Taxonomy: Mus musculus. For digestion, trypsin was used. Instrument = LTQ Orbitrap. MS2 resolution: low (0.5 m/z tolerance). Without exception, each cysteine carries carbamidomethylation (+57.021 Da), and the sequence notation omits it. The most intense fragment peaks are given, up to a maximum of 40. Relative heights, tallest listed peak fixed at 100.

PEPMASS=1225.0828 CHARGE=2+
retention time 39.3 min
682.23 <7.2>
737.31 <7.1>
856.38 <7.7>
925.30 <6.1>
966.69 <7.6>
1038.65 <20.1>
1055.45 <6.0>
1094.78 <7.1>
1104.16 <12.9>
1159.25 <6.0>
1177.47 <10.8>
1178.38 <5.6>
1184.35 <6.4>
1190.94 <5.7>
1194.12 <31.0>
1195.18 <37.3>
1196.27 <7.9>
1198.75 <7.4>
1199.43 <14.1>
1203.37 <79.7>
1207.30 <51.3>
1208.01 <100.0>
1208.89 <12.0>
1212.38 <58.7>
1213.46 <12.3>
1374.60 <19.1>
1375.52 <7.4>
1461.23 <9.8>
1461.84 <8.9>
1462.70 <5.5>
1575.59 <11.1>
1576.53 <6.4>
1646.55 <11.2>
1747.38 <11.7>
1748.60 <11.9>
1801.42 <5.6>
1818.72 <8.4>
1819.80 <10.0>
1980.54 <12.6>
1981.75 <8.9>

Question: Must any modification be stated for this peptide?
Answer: Modifications to report: none.

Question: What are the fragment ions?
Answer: 682.23 y6, 925.30 y8, 1374.60 y12, 1461.84 y13, 1575.59 y14, 1646.55 y15, 1818.72 y17, 966.69 y18^2, 1038.65 y20^2, 1104.16 y21^2, 1212.38 b12, 1980.54 b19, 856.38 b9-18, 1184.35 a12, 1213.46 b12 isotope, 1375.52 y12 isotope, 1462.70 y13 isotope, 1576.53 y14 isotope, 1819.80 y17 isotope

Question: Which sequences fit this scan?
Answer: NQMGSLATANSHPTNNENVQPPK
Reliability: almost certain, 99%

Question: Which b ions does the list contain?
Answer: b12 and b19.

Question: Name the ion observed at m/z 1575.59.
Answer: m/z: 1575.59 | Ion: y14 | Description: the last 14 residues (NSHPTNNENVQPPK), charge 1+

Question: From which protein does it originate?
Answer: SEC24 homolog B, COPII coat complex component (Sec24b, Q80ZX0), residues 276 to 298.

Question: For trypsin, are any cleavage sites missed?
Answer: No.